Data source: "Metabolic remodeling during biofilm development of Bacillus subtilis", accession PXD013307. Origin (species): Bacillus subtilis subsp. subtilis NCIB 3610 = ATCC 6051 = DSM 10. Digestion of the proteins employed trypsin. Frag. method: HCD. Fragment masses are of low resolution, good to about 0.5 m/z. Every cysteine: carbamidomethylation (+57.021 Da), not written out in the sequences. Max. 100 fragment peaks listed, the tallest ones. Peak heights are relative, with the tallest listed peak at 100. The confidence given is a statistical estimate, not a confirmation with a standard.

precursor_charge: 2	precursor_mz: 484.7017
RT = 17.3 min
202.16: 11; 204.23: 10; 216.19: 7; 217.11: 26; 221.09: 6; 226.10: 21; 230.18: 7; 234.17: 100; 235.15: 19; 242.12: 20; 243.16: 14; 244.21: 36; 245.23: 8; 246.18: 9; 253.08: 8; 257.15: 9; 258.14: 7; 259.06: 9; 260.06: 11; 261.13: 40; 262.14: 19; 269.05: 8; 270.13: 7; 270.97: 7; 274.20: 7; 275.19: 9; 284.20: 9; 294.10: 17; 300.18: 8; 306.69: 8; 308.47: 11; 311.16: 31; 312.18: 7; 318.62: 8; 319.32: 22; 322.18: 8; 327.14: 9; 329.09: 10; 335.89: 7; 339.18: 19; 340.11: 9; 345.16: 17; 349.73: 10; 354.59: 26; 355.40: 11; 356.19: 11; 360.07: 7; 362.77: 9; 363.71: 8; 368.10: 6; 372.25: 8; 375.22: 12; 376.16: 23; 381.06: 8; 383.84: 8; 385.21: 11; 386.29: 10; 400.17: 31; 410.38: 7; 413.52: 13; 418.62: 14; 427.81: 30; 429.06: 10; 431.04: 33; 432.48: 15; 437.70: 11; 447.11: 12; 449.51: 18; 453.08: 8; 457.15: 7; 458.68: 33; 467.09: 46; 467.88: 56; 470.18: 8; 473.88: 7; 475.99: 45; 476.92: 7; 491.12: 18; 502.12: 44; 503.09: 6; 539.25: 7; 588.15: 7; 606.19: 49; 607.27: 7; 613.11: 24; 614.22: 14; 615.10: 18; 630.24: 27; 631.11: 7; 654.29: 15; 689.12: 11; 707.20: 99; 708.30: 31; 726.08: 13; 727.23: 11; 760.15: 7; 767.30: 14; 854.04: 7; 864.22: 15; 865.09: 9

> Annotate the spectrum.
204.23 -> y2, 234.17 -> a2, 261.13 -> y3, 262.14 -> b2, 345.16 -> b3-H2O, 376.16 -> y4, 427.81 -> y8++, 475.99 -> p-H2O++, 491.12 -> y5, 588.15 -> y6-H2O, 606.19 -> y6, 607.27 -> y6 13C, 707.20 -> y7

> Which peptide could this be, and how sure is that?
NFTDDDGGK
Probability: 0.99